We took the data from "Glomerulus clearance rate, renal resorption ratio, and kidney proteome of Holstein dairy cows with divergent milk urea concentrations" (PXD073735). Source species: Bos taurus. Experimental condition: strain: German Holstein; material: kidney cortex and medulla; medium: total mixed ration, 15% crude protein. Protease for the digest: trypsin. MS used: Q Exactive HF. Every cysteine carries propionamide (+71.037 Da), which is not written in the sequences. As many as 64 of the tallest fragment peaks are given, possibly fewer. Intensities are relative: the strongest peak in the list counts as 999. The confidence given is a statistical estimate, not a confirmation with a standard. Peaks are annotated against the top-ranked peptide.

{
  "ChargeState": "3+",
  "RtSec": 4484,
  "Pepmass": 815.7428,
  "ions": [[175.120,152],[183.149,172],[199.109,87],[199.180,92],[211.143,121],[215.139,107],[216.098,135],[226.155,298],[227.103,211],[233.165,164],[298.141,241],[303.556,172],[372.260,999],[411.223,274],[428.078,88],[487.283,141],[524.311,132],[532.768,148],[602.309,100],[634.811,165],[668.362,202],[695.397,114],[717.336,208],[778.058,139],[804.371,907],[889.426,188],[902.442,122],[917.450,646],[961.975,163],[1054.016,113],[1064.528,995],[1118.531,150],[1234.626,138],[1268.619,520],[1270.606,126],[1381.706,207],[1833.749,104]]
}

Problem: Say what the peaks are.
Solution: 372.260 is y3 +PKK | 487.283 is y4 +D | 602.309 is y5 +D | 717.336 is y6 +D | 804.371 is y7 +S | 917.450 is y8 +L | 532.768 is y9++ +F | 1234.626 is y11 +GL | 889.426 is y16++ | 211.143 is b2 +IP | 411.223 is b4 +EA | 524.311 is b5 +L | 668.362 is b7 +SG | 1064.528 is b11 | 1268.619 is b13 +FG | 1381.706 is b14 +L | 183.149 is a2 | 199.109 is int(PE-CO) | 226.155 is int(PK) | 227.103 is int(PE) | 298.141 is int(PEA)

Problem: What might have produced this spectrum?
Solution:
1) IPEALSGPPSDFGLFLSDDDPKK, probability 99%

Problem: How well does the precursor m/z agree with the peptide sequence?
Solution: The m/z should be 815.7443 in theory, so the error is -1.9 ppm.

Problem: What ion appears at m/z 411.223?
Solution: The signal at m/z 411.223 is annotated b4: the first 4 residues (IPEA), charge 1+.